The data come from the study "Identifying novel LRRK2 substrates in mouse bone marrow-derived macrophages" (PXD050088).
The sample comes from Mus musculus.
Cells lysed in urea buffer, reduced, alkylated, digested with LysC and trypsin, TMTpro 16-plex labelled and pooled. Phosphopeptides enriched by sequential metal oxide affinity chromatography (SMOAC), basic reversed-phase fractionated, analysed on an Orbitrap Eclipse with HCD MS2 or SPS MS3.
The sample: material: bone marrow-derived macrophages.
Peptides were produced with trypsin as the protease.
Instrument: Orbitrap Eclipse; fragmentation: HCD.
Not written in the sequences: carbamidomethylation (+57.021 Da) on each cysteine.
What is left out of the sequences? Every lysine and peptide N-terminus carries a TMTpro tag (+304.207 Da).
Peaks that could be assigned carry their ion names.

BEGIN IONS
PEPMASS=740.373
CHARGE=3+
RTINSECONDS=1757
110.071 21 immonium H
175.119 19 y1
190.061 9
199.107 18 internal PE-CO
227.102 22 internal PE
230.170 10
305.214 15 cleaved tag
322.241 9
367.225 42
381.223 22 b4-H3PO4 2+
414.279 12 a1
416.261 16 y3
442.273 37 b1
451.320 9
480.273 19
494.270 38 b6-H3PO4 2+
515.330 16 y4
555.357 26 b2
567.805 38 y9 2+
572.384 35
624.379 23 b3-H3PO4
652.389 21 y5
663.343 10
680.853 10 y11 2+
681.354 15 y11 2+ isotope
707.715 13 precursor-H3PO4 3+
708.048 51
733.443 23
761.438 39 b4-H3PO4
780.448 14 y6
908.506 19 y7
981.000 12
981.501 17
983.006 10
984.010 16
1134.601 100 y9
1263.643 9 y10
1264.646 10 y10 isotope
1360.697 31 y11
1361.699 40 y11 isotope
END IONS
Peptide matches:
* HLS[Phospho]HPEPEQQHVIQR - 99%
Modifications: phosphorylation on S3; Chemical formula: C87[13C]7H149N28[15N]2O30P; Explained intensity: 70%; Cleavages seen: 11 of 14; Neutral mass: 2218.097 Da; Order not fixed by the main ion series: S3-H4, P7-E8, I13-Q14